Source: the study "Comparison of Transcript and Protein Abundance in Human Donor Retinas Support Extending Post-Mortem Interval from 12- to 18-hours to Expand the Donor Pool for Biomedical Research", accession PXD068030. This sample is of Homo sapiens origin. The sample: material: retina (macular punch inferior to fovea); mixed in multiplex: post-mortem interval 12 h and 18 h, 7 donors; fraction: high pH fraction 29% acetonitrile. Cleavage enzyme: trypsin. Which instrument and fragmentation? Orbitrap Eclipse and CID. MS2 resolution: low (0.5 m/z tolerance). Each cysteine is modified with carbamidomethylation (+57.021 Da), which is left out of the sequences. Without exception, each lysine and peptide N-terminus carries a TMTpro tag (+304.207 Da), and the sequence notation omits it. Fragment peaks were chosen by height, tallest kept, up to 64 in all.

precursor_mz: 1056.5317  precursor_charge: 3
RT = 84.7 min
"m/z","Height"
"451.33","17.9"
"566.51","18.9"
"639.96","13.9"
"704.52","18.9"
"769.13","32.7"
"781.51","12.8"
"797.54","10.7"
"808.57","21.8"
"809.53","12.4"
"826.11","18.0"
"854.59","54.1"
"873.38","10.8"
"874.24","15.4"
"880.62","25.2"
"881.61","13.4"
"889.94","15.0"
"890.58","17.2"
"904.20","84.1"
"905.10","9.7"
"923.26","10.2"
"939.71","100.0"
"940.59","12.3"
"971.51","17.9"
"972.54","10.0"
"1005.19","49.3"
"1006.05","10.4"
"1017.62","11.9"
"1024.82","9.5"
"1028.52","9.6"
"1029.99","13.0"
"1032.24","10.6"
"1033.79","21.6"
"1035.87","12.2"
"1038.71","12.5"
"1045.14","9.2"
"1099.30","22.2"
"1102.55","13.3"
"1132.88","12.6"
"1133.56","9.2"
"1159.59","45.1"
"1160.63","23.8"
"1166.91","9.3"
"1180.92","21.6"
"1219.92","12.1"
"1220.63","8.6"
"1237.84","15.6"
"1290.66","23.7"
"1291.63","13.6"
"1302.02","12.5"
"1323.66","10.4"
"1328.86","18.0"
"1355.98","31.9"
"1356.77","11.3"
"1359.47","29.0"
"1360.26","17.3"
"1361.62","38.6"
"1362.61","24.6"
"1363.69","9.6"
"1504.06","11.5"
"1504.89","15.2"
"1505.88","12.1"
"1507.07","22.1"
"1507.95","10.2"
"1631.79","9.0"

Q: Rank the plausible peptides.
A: VTYLVHNFEEGGGVAMGMYNQDK (0.99)

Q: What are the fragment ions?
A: 939.71 (b15^2+), 904.20 (b14^2+), 854.59 (b13^2+), 1005.19 (b16^2+), 1159.59 (y7), 1361.62 (y9), 769.13 (b10^2+), 1359.47 (b22^2+), 880.62 (b5), 1362.61 (y9 M+1), 1160.63 (y7 M+1), 1290.66 (y8), 1099.30 (b18^2+), 808.57 (y4), 1180.92 (b19^2+), 1033.79 (b17^2+), 566.51 (b7^2+ or y2), 704.52 (b9^2+), 826.11 (b12^2+), 451.33 (y1), 971.51 (y5), 1237.84 (b20^2+), 639.96 (b8^2+), 1291.63 (y8 M+1), 881.61 (b5 M+1), 1102.55 (y6), 781.51 (b4), 809.53 (y4 M+1), 1017.62 (b6), 797.54 (b11^2+), 972.54 (y5 M+1), 1631.79 (y13)

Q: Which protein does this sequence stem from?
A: Isocitrate dehydrogenase [NADP] cytoplasmic (IDH1, O75874), residues 165 to 187.